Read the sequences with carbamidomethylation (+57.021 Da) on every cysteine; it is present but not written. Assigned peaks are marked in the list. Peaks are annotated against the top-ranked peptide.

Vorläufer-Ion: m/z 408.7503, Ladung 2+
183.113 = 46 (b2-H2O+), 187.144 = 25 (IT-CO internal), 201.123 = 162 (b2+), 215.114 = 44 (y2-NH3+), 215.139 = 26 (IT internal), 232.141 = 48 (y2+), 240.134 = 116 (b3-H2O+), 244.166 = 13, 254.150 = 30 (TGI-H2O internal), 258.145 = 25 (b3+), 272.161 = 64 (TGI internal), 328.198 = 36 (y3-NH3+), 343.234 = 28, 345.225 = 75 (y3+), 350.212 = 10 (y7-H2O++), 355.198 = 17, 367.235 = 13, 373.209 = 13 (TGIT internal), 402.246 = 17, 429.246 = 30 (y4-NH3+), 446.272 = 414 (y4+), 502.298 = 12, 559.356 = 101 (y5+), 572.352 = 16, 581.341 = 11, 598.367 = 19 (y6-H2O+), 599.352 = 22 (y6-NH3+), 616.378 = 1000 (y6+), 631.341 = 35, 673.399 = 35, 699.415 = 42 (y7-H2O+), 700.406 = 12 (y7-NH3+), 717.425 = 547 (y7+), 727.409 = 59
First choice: VTGITLGR (confidence 0.99)
PTMs: none; Monoisotopic mass: 815.4865 Da; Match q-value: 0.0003; From protein: sphingolipid C(9)-methyltransferase (CTHT_0071450, G0SFN1); Location: 286-293

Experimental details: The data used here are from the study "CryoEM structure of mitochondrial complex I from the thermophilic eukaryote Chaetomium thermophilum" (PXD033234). The sample analysed here came from Thermochaetoides thermophila. Recorded for this sample: material: purified mitochondrial complex I. Digestion: trypsin. Tandem mass spectra were obtained on Orbitrap Fusion Lumos by means of HCD fragmentation.